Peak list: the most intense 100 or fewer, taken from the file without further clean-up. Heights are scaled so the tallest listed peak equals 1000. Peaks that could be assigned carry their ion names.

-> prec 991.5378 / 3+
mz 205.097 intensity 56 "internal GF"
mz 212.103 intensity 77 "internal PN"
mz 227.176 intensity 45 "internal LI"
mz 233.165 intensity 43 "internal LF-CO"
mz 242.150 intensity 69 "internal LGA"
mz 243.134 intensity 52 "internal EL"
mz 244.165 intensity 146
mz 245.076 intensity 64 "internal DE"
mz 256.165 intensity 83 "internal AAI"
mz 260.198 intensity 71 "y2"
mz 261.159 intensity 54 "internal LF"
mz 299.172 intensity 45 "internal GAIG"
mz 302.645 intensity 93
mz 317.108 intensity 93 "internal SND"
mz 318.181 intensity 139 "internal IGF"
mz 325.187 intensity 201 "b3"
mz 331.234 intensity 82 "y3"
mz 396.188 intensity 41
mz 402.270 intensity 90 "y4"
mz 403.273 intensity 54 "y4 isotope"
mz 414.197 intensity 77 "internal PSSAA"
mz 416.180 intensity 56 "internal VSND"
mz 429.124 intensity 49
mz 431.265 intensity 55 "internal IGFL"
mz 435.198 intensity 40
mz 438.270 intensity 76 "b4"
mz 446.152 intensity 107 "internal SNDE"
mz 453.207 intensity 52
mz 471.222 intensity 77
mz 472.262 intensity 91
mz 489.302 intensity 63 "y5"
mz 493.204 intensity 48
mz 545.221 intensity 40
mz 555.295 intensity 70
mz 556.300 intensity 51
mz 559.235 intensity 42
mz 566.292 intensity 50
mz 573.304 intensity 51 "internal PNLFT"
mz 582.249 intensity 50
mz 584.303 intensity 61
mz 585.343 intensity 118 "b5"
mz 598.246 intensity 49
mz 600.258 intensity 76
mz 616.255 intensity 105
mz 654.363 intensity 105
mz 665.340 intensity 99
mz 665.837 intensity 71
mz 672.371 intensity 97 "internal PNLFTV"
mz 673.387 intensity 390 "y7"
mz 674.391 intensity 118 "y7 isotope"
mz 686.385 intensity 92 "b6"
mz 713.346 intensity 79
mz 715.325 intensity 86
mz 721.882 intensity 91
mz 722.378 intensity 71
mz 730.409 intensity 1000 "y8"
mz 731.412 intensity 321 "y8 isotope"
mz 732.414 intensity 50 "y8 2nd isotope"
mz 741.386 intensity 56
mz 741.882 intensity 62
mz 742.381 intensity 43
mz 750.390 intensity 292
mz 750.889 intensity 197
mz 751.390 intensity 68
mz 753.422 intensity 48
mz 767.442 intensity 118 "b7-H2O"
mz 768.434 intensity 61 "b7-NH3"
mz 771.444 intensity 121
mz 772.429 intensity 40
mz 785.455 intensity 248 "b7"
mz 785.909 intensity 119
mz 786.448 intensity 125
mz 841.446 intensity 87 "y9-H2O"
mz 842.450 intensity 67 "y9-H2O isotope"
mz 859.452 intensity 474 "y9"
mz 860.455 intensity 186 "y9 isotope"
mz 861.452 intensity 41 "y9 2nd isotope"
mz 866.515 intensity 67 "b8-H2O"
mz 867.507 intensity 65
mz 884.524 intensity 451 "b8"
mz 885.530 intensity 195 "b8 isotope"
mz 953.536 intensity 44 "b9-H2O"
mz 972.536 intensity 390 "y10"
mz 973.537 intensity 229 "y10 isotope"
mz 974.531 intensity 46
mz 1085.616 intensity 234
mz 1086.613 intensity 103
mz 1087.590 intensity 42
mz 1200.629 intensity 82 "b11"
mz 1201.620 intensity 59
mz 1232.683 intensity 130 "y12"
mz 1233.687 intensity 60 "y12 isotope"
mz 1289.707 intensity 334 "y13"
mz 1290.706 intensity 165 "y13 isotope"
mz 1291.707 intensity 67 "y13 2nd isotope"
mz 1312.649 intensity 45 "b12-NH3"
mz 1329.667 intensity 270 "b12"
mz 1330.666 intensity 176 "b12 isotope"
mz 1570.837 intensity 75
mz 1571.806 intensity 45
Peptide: IPNLFTVVSNDELGAIGFLIEGPSSAAIK (99%)
Error: +0.3 ppm
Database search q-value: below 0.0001
Protein match: Filamin (EmuJ_000859700, A0A068YFL8)
Neutral mass: 2971.592 Da
Residues whose order the peaks leave open: I1-N3, S9-D11, L13-I16, F18-L19, P23-S24, I28-K29

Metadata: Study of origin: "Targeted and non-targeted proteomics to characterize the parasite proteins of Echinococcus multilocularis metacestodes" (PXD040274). The analysed material came from Echinococcus multilocularis. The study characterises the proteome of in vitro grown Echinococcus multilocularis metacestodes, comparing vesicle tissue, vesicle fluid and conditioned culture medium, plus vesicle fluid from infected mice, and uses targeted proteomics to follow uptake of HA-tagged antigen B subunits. Experimental condition: material: metacestode vesicle tissue; method: nanoLC C18, Q Exactive, data-dependent label-free. Digestion was done with trypsin. Precursor fragmentation: HCD.